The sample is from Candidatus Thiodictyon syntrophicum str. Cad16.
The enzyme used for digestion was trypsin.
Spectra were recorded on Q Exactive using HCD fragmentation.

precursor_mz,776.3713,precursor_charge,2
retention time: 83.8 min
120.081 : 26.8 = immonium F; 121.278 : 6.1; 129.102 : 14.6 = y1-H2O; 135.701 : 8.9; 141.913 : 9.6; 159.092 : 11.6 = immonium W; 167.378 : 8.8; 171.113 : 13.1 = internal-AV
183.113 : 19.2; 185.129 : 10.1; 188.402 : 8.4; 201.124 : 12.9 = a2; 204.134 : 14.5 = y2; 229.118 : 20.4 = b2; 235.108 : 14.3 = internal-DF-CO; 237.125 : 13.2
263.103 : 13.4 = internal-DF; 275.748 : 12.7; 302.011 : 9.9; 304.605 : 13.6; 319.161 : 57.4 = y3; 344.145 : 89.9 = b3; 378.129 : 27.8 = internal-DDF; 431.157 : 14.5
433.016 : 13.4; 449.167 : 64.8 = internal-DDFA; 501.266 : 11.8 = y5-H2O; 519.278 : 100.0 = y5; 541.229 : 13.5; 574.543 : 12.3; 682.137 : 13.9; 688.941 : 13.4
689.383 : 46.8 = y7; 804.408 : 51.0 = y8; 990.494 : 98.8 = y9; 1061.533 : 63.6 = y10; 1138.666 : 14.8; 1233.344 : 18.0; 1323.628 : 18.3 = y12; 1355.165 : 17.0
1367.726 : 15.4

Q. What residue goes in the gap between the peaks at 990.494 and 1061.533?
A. Observed 71.039, residue mass 71.037, matched to alanine (A).

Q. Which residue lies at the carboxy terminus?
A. Residue: lysine (K).

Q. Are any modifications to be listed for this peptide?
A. No modification to report.

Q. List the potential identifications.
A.
* IDDFAWDAVSIDGK, probability 0.99